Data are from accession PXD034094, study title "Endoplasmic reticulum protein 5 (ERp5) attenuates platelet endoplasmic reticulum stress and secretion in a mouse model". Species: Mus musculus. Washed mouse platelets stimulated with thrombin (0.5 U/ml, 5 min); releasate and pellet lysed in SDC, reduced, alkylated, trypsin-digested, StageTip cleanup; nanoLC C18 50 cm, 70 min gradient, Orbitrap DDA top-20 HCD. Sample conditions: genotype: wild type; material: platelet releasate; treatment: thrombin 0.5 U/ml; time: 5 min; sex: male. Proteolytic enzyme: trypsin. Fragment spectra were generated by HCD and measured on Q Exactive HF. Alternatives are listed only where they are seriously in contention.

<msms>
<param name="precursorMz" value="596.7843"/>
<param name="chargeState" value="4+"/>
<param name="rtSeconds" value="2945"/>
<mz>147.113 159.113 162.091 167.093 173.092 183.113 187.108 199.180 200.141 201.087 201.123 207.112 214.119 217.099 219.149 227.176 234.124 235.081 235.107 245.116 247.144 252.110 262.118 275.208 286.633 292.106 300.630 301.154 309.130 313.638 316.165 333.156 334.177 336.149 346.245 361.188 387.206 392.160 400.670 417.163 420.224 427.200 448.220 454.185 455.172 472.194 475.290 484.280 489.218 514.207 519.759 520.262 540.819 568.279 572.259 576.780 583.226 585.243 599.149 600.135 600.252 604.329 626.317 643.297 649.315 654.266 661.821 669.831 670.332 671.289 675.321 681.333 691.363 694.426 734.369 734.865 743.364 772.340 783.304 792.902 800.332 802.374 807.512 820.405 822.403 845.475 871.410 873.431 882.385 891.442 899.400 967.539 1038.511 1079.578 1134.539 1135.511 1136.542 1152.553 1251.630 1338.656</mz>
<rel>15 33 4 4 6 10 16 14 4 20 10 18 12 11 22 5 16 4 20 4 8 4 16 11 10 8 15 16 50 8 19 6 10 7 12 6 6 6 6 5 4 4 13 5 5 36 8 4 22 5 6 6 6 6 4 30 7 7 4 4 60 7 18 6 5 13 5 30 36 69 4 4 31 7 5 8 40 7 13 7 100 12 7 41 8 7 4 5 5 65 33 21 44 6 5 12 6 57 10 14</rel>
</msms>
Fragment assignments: 147.11 [y(1)], 275.21 [y(2)], 346.25 [y(3)], 475.29 [y(4)], 604.33 [y(5)], 691.36 [y(6)], 820.41 [y(7)], 891.44 [y(8)], 1038.51 [y(9)], 519.76 [y(9)^2], 1152.55 [y(10)], 576.78 [y(10)^2], 1251.63 [y(11)], 626.32 [y(11)^2], 1338.66 [y(12)], 669.83 [y(12)^2], 743.36 [y(13)^2], 792.90 [y(14)^2], 309.13 [b(2)], 472.19 [b(3)], 600.25 [b(4)], 300.63 [b(4)^2], 671.29 [b(5)], 336.15 [b(5)^2], 800.33 [b(6)], 400.67 [b(6)^2], 899.40 [b(7)], 873.43 [y(8)-H2O], 1134.54 [y(10)-H2O], 292.11 [b(2)-NH3], 454.19 [b(3)-H2O], 455.17 [b(3)-NH3], 583.23 [b(4)-NH3], 654.27 [b(5)-NH3], 783.30 [b(6)-NH3], 392.16 [b(6)-NH3^2], 572.26 [a(4)], 643.30 [a(5)], 772.34 [a(6)], 871.41 [a(7)], 159.11 [SV-CO internal], 173.09 [AE-CO internal], 187.11 [SV internal], 200.14 [AK internal], 201.09 [AE internal], 207.11 [FS-CO internal], 214.12 [VN internal], 217.10 [FS-H2O internal], 219.15 [VF-CO internal], 234.12 [NF-CO internal], 235.11 [FS internal], 247.14 [VF internal], 262.12 [NF internal], 316.17 [VFS-H2O internal], 333.16 [NFA internal], 334.18 [VFS internal], 361.19 [VNF internal], 417.16 [AESE internal], 448.22 [FSVN internal], 520.26 [y(9)^2 13C], 670.33 [y(12)^2 13C]
Putative peptide: NH(+57.02)YQAEVFSVNFAESEEAKK - 65% / (+57.02)-NHYQAEVFSVNFAESEEAKK - 10%
These differ only in where the modification sits.